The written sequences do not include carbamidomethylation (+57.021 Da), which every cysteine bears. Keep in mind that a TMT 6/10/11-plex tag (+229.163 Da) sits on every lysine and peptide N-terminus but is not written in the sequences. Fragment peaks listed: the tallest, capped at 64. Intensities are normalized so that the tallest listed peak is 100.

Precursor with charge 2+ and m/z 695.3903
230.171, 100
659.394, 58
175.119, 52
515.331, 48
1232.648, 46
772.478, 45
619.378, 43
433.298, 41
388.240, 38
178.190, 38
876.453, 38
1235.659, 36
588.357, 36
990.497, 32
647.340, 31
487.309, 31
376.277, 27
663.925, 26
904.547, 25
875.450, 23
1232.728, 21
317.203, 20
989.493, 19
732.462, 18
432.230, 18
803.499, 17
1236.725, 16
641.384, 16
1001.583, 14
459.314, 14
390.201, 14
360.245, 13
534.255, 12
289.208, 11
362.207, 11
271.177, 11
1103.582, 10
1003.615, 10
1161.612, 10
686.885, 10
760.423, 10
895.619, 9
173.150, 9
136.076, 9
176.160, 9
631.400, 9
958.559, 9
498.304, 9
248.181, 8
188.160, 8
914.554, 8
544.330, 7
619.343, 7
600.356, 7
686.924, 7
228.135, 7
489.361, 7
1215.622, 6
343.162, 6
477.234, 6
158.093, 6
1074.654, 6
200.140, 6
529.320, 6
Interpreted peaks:
175.119  y1
515.331  y4
390.201  b1
477.234  b2
534.255  b3
647.340  b4
760.423  b5
875.450  b6
989.493  b7
158.093  y1-17
271.177  y2-17
498.304  y4-17
362.207  a1
619.343  a4
343.162  internal IDN
230.171  whole tag
First choice: CSGLIDNLIR
Estimated probability: 99%
Alternatives: nothing close
PTMs: only the fixed ones
Molecular formula: C56[13C]4H105N16[15N]O18S
Precursor mass error: +0.8 ppm
Explained intensity: 29%
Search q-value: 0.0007
Peptide ends: one end was not made by the enzyme
Residues the ladder does not order: none

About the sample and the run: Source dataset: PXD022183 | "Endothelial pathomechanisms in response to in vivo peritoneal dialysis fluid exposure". Taxon: Homo sapiens. Digestion protease: trypsin. Instrument = Q Exactive; fragmentation = HCD.